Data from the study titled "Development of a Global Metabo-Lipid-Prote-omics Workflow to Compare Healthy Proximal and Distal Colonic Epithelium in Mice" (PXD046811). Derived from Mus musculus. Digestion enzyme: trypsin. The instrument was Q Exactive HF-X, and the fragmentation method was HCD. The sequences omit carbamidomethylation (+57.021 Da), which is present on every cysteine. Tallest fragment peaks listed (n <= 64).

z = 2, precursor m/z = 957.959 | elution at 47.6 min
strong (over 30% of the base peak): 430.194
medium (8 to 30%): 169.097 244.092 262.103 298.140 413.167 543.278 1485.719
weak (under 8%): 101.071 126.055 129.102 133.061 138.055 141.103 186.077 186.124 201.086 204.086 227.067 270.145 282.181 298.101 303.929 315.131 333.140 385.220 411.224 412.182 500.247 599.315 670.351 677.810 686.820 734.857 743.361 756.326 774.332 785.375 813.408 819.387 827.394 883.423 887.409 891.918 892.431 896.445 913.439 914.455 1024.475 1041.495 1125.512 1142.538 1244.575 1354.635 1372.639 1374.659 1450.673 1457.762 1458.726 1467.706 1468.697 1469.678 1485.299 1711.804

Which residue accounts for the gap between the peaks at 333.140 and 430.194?
They sit 97.054 apart, and that matches proline (P) (residue mass 97.053).

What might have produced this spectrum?
GKQADVADQQTTELPAEN (prob. 99%)

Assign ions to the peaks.
101.071: Imm-Q; 133.061: y1; 169.097: b2-NH3; 186.124: b2; 201.086: int. AE; 244.092: y2-H2O; 262.103: y2; 282.181: int. LPA; 298.140: int. PAE; 315.131: y3-H2O; 333.140: y3; 385.220: b4; 411.224: int. ELPA; 412.182: y4-H2O; 413.167: y4-NH3; 430.194: y4; 500.247: b5; 543.278: y5; 599.315: b6; 670.351: b7; 677.810: b13-H2O++; 686.820: b13++; 743.361: b14++; 785.375: b8; 883.423: b17-NH3++; 913.439: b9; 1024.475: b10-NH3; 1041.495: b10; 1125.512: b11-NH3; 1142.538: b11; 1354.635: b13-H2O; 1372.639: b13; 1467.706: b14-H2O; 1468.697: b14-NH3; 1485.719: b14

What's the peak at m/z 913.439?
The signal at m/z 913.439 is annotated b9: the first 9 residues (GKQADVADQ), charge 1+.